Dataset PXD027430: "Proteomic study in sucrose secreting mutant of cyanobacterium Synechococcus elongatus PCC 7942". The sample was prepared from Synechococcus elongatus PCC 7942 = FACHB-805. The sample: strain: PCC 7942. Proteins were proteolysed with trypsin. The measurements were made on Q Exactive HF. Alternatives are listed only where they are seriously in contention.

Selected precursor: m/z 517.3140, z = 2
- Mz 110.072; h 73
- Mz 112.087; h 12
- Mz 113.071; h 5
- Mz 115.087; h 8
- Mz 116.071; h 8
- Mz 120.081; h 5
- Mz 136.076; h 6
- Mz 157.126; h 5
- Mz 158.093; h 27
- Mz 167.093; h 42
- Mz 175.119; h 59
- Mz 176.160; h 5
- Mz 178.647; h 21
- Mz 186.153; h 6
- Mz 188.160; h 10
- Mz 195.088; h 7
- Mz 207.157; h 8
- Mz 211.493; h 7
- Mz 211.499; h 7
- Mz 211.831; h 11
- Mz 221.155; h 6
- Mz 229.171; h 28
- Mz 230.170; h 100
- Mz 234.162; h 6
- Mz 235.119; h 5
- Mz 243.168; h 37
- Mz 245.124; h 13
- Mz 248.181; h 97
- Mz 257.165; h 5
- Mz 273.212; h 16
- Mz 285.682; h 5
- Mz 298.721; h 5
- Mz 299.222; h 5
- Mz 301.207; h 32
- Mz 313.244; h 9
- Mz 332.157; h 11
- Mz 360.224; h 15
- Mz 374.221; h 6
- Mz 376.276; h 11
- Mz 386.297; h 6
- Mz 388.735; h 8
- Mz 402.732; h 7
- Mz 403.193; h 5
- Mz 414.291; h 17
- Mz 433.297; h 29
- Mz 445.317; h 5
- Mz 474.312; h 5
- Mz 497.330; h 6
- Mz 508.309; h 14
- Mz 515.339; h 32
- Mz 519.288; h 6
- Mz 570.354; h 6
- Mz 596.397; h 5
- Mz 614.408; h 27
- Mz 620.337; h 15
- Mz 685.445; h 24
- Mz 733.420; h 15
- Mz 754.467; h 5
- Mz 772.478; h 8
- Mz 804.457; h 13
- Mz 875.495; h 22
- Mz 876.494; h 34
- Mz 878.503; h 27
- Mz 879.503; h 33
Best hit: (+229.16)-AITVASSR (prob. 99%)
Mods: a TMT 6/10/11-plex tag on the N-terminus | Elemental formula: C41[13C]4H81N12[15N]O14 | Monoisotopic mass: 1032.6130 Da | Precursor mass error: +0.4 ppm | Matched intensity: 40%
Marked peaks: whole tag = 230.170, y1 = 175.119, b1 = 301.207, b3 = 515.339, y1-NH3 = 158.093, b4 = 614.408, b5 = 685.445, b2 = 414.291, a1 = 273.212, y6 = 620.337, y7 = 733.420, prec-H2O++ = 508.309, y2-NH3 = 245.124, imm. R-NH3 = 112.087, y3-NH3 = 332.157, b6 = 772.478, b3-H2O = 497.330, y5 = 519.288, a2 = 386.297, y4-NH3 = 403.193, b4-H2O = 596.397, b6-H2O = 754.467